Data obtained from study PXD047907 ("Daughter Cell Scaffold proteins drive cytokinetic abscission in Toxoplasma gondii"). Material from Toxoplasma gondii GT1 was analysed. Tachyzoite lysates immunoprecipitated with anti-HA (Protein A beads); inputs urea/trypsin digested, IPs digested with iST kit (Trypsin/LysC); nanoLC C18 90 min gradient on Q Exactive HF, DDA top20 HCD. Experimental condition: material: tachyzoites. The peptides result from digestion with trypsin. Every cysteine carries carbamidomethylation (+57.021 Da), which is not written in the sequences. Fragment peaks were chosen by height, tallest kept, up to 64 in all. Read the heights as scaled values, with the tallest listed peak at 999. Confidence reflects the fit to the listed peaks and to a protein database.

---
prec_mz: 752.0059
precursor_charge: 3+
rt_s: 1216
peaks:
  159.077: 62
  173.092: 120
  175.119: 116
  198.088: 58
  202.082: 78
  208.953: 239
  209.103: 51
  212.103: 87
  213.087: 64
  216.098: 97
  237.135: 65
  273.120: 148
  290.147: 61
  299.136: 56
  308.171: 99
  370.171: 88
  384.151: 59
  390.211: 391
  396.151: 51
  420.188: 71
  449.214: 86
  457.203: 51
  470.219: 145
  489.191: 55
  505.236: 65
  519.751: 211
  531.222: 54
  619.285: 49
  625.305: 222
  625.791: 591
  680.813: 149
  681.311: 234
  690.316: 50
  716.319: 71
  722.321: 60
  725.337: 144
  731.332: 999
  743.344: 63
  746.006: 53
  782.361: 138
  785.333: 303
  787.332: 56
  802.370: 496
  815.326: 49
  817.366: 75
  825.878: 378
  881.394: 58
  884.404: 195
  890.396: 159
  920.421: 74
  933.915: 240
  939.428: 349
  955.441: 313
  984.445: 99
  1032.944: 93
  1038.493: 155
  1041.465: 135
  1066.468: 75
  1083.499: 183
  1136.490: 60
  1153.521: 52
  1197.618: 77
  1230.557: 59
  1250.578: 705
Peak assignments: 175.119 = y1 | 390.211 = y4 | 505.236 = y5 | 731.332 = y7 | 802.370 = y8 | 939.428 = y9 | 470.219 = y9^2 | 1038.493 = y10 | 519.751 = y10^2 | 1153.521 = y11 | 1250.578 = y12 | 625.791 = y12^2 | 725.337 = y14^2 | 782.361 = y15^2 | 825.878 = y16^2 | 890.396 = y17^2 | 933.915 = y18^2 | 984.445 = y19^2 | 1041.465 = y21^2 | 173.092 = b2 | 1136.490 = y11-NH3 | 680.813 = y13-H2O^2 | 681.311 = y13-NH3^2 | 817.366 = y16-NH3^2 | 881.394 = y17-H2O^2 | 1032.944 = y21-NH3^2 | 212.103 = b3-H2O | 370.171 = b5-H2O | 457.203 = b6-H2O | 746.006 = precursor-H2O^3 | 159.077 = internal TG | 198.088 = internal TGG-H2O | 202.082 = internal SN | 209.103 = internal HA | 213.087 = internal PD | 216.098 = internal TGG | 237.135 = internal VH | 273.120 = internal SNA | 308.171 = internal VHA | 449.214 = internal PDVH
Best candidate: ATGGTSESNAQPDVHAPEDGASR [firm]
Modifications: none
Molecular formula: C89H140N30O39
Calculated mass: 2252.9894 Da
Protein's organism: Toxoplasma gondii
Precursor neutral mass: 2252.996 Da
Residues whose order the peaks leave open: A1-T2, A10-Q11, P17-E18, G20-S22